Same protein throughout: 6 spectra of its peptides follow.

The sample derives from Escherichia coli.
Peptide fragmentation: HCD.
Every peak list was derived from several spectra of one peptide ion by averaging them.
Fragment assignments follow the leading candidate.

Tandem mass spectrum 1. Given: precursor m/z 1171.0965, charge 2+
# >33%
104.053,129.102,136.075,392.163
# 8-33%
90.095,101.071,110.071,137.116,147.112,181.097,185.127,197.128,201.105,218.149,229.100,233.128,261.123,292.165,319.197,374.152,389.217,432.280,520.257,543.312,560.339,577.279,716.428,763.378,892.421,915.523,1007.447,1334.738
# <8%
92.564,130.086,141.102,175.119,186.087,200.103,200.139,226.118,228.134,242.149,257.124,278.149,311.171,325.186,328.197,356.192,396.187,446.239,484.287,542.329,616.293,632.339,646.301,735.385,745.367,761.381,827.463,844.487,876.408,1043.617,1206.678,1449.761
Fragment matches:
mz,ion
147.112,y1 +K
218.149,y2 +A
319.197,y3 +T
432.280,y4 +L
560.339,y5 +Q
716.428,y7 +GV
844.487,y8 +Q
915.523,y9 +A
1043.617,y10 +K
1206.678,y11 +Y
1334.738,y13 +GA
1449.761,y14 +N[+0.9840]
229.100,b2 +MP
392.163,b3 +Y
520.257,b4 +K
577.279,b5 +G
763.378,b7 +SV
892.421,b8 +E
1007.447,b9 +N[+0.9840]
129.102,y1-H2O
130.086,y1-NH3
200.139,y2-H2O
542.329,y5-H2O
543.312,y5-NH3
827.463,y8-NH3
374.152,b3-H2O
646.301,b6-H2O
745.367,b7-H2O
201.105,a2
735.385,a7
186.087,int. QG
200.103,int. AQ
228.134,int. VQ
233.128,int. PY-CO
242.149,int. QL
257.124,int. AQG
261.123,int. PY
292.165,int. YK
328.197,int. KAQ
356.192,int. AQGV
389.217,int. PYK
446.239,int. PYKG
632.339,int. PYKGSV
101.071,immonium Q
104.053,immonium M
136.075,immonium Y
First choice: MPYKGSVEN[+0.9840]GAYKAQGVQLTAK
Match probability: 0.99
Could also be: -

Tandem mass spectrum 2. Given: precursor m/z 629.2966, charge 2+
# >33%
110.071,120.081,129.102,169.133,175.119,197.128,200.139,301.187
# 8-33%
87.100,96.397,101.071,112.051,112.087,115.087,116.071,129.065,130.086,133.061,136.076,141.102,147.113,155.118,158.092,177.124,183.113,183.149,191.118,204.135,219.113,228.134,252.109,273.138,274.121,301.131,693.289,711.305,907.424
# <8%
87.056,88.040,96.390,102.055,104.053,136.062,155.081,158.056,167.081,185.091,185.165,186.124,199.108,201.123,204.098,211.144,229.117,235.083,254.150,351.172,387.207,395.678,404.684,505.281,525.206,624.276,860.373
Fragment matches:
mz,ion
133.061,y2 +GG
204.098,y3 +A
351.172,y4 +F
252.109,b2 +NH
525.206,b5 +DTG
624.276,b6 +V
711.305,b7 +S
404.684,b8++ +P
907.424,b9 +V
235.083,b2-NH3
693.289,b7-H2O
395.678,b8-H2O++
87.056,a1
88.040,immonium D
110.071,immonium H
120.081,immonium F
First choice: NHDTGVSPVFAGG
Match probability: 0.99
Could also be: -

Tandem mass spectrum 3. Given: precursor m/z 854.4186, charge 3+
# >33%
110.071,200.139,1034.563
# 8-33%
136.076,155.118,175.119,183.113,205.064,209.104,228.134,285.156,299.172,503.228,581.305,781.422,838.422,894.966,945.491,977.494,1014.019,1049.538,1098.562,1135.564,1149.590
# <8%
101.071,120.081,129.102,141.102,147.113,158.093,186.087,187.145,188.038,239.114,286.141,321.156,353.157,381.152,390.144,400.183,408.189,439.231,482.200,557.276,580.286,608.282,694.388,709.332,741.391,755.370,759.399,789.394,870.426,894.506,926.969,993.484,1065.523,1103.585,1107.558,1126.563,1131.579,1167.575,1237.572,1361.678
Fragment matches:
mz,ion
175.119,y1 +R
581.305,y5
694.388,y6 +L
781.422,y7 +S
894.506,y8 +L
1098.562,y10 +GM[+15.9949]
870.426,y16++
926.969,y17++ +I
977.494,y18++ +T
1167.575,y22++
228.134,b2 +NI
285.156,b3 +G
400.183,b4 +D
608.282,b6 +AH
709.332,b7 +T
158.093,y1-NH3
321.156,y2-NH3
408.189,y3-NH3
1034.563,y10-CH4SO
1149.590,y11-CH4SO
1361.678,y13-CH4SO
838.422,y16-CH4SO++
894.966,y17-CH4SO++
945.491,y18-CH4SO++
1135.564,y22-CH4SO++
200.139,a2
580.286,a6
205.064,int. GM[+15.9949]
209.104,int. AH
239.114,int. HT
286.141,int. IGD
381.152,int. GDAH
110.071,immonium H
136.076,immonium Y
First choice: NIGDAHTIGTRPDN[+0.9840]GM[+15.9949]LSLGVSYR
Match probability: 0.99
Could also be: -

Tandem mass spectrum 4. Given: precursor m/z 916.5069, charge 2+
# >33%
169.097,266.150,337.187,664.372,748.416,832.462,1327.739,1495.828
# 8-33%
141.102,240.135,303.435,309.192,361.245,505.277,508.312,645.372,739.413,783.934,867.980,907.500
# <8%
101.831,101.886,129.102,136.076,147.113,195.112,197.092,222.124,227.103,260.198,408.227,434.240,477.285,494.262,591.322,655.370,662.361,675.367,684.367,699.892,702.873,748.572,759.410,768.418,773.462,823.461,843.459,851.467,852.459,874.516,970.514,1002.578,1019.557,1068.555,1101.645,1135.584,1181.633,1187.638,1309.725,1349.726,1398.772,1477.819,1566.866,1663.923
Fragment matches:
mz,ion
147.113,y1 +K
260.198,y2 +L
361.245,y3 +T
508.312,y4 +F
645.372,y5 +H
773.462,y6 +K
874.516,y7 +T
1002.578,y8 +Q
1101.645,y9 +V
1327.739,y11 +PE
664.372,y11++
1398.772,y12 +A
699.892,y12++
1495.828,y13 +P
748.416,y13++
1566.866,y14 +A
783.934,y14++
1663.923,y15 +P
832.462,y15++
867.980,y16++ +A
169.097,b2 +PA
266.150,b3 +P
337.187,b4 +A
434.240,b5 +P
505.277,b6 +A
1187.638,b12
843.459,b16++
129.102,y1-H2O
1309.725,y11-H2O
655.370,y11-H2O++
1477.819,y13-H2O
739.413,y13-H2O++
823.461,y15-H2O++
141.102,a2
309.192,a4
477.285,a6
907.500,p-H2O++
227.103,int. PE
240.135,int. APA
494.262,int. PAPEV
First choice: PAPAPAPEVQTKHFTLK
Match probability: 0.99
Could also be: -

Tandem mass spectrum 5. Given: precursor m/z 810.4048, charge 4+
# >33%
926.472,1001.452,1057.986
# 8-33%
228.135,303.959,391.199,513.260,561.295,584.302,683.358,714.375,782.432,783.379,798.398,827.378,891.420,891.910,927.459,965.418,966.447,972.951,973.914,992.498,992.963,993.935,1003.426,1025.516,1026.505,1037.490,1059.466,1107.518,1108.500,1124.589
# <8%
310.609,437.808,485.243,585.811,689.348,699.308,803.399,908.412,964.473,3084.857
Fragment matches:
mz,ion
391.199,y3 +SER
561.295,y5 +GL
689.348,y6 +Q
803.399,y7 +N
966.447,y8 +Y
1037.490,y9 +A
783.379,y14++
891.420,y16++ +TD
972.951,y17++ +Y
1001.452,y18++ +G
1057.986,y19++ +L
1107.518,y20++ +V
228.135,b2 +NL
827.378,b8
926.472,b9 +V
1025.516,b10 +V
513.260,b10++
1124.589,b11 +V
992.963,y18-NH3++
908.412,b9-H2O
584.302,int. PKDGSV
891.910,y16++ isotope
1026.505,b10 isotope
First choice: NLDPKDGSVVVLGYTDRIGSDAYNQGLSER
Match probability: 0.99
Could also be: -

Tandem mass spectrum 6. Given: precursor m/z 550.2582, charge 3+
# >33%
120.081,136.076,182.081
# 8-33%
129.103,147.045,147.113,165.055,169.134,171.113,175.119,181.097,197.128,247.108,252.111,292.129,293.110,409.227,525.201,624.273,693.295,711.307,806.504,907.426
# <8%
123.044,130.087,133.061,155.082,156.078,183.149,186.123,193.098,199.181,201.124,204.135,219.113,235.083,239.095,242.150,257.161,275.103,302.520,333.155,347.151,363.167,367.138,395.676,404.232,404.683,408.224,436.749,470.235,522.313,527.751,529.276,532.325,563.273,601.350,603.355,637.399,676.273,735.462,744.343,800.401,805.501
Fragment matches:
mz,ion
182.081,y1 +Y
252.111,b2 +NH
367.138,b3 +D
525.201,b5 +TG
624.273,b6 +V
711.307,b7 +S
404.683,b8++ +P
907.426,b9 +V
527.751,b10++ +F
563.273,b11++ +A
293.110,y2-H2O
235.083,b2-NH3
693.295,b7-H2O
347.151,b7-H2O++
395.676,b8-H2O++
169.134,int. PV-CO
197.128,int. PV
219.113,int. FA
333.155,int. FAGG
529.276,int. PVFAGG
120.081,immonium F
136.076,immonium Y
First choice: NHDTGVSPVFAGGVEY
Match probability: 0.99
Could also be: -

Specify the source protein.
Outer membrane protein A (ompA, P0A910).

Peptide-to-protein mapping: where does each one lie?
MPYKGSVENGAYKAQGVQLTAK (82-103), NHDTGVSPVFAGG (135-147), NHDTGVSPVFAGGVEY (135-150), NIGDAHTIGTRPDNGMLSLGVSYR (167-190), PAPAPAPEVQTKHFTLK (202-218), NLDPKDGSVVVLGYTDRIGSDAYNQGLSER (247-276).

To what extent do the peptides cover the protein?
Coverage = 109/346 residues = 32%.